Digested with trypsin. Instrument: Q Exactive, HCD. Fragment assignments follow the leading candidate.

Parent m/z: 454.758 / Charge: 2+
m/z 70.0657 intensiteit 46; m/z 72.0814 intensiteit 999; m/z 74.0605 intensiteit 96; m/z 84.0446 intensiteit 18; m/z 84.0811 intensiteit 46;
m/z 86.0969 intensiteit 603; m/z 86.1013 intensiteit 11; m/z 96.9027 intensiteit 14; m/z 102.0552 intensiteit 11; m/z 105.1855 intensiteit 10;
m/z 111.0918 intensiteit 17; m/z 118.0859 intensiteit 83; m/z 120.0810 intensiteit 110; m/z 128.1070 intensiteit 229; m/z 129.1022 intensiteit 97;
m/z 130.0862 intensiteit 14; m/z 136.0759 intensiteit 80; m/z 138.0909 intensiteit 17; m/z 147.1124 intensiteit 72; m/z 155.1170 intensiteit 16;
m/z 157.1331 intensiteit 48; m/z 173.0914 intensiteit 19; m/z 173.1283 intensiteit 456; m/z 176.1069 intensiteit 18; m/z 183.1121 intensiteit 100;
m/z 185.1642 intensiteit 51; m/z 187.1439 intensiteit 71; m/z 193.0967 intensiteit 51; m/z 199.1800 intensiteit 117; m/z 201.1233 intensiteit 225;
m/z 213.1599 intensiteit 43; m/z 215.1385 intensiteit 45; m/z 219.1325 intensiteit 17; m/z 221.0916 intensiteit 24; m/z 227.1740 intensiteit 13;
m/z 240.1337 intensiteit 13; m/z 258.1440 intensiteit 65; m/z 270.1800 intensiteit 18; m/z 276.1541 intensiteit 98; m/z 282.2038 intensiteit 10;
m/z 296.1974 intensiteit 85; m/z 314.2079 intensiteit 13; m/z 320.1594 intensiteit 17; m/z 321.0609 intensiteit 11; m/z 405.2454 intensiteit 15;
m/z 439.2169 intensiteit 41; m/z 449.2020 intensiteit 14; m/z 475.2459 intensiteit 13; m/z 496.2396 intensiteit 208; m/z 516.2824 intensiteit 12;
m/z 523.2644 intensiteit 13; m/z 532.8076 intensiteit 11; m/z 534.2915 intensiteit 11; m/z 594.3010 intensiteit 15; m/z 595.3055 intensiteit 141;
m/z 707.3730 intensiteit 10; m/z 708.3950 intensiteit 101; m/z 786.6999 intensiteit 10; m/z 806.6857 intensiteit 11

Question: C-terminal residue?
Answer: Lysine, i.e. K.

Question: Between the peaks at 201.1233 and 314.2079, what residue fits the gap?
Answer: They sit 113.0846 apart, and that matches leucine or isoleucine (L/I) (residue mass 113.0841).

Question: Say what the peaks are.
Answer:
72.0814	Imm-V
74.0605	Imm-T
84.0446	Imm-E-H2O
84.0811	Imm-K-NH3
86.0969	Imm-L/I
102.0552	Imm-E
129.1022	y1-H2O
130.0862	y1-NH3
136.0759	Imm-Y
147.1124	y1
173.1283	a2
183.1121	b2-H2O
185.1642	LV-CO internal
187.1439	TL-CO internal
193.0967	GY-CO internal
201.1233	b2
213.1599	LV internal
215.1385	TL internal
221.0916	GY internal
258.1440	y2-H2O
270.1800	LVG internal
276.1541	y2
296.1974	b3-H2O
314.2079	b3
320.1594	VGY internal
439.2169	y3
449.2020	VGYE internal
496.2396	y4
595.3055	y5
708.3950	y6

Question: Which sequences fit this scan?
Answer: VTLVGYEK
Certainty: high, 99%
Alternatives: none